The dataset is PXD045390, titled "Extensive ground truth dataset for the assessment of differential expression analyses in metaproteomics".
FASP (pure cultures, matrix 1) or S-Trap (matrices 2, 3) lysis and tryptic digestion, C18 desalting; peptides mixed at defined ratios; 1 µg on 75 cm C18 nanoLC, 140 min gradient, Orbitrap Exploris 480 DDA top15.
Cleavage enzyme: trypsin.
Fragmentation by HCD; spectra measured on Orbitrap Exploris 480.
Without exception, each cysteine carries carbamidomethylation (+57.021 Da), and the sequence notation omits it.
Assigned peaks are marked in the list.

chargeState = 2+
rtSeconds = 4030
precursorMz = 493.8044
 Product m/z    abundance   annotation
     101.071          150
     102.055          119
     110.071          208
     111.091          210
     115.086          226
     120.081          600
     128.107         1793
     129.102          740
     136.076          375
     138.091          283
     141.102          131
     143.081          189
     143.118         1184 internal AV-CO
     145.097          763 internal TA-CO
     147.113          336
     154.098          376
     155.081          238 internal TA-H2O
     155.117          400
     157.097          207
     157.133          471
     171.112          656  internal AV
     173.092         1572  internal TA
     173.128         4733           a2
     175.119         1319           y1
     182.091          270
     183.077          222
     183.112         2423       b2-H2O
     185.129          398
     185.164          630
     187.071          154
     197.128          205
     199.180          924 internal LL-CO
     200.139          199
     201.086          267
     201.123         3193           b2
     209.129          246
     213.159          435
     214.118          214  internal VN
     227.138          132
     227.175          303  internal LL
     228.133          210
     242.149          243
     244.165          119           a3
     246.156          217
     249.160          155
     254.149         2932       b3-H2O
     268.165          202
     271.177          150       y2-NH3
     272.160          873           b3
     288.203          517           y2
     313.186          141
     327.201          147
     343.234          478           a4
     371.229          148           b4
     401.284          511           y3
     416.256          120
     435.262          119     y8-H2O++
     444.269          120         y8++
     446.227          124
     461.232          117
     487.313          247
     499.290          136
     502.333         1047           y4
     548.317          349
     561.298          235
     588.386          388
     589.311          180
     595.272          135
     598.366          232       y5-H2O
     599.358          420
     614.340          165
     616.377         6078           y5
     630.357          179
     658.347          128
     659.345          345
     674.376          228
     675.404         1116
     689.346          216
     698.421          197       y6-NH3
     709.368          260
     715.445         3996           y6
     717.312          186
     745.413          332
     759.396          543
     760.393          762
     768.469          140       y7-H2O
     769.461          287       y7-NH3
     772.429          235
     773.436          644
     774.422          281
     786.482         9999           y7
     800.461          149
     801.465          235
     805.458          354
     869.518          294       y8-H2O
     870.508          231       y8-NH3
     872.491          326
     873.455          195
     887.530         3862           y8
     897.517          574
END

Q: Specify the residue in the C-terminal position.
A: Arginine, written R.

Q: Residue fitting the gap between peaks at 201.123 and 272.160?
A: It works out to 71.037, which fits alanine (A) (residue mass 71.037).

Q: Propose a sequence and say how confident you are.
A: VTAVNTLLR
Probability: 0.99

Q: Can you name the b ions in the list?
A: b2, b3 and b4.

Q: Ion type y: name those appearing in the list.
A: y1, y2, y3, y4, y5, y6, y7 and y8.